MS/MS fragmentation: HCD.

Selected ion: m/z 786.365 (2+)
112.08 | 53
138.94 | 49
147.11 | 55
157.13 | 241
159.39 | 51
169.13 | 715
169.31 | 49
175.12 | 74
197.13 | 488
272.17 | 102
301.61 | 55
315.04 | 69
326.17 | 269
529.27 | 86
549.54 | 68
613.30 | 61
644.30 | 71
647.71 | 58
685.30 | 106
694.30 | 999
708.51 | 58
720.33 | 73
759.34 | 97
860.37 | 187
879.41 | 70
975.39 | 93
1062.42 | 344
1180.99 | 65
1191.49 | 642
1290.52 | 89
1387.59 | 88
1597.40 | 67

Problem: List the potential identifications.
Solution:
* AIPVESDTDDEGAPR, probability 99%

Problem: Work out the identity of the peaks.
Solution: 157.13 a2, 169.13 internal-PV-CO, 175.12 y1, 197.13 internal-PV, 272.17 y2, 326.17 internal-PVE, 529.27 y5, 644.30 y6, 685.30 y13-H2O++, 694.30 y13++, 759.34 y7, 860.37 y8, 975.39 y9, 1062.42 y10, 1191.49 y11, 1290.52 y12, 1387.59 y13

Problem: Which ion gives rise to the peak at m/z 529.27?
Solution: The signal at m/z 529.27 is annotated y5: the last 5 residues (EGAPR), charge 1+.

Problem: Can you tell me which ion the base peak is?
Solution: Assignment for m/z 694.30: y13++, i.e. the last 13 residues (PVESDTDDEGAPR), charge 2+.

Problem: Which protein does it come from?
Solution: 60S ribosomal export protein NMD3 (NMD3, Q96D46), residues 463 to 477.

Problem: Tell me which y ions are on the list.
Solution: y1, y2, y5, y6, y7, y8, y9, y10, y11, y12 and y13.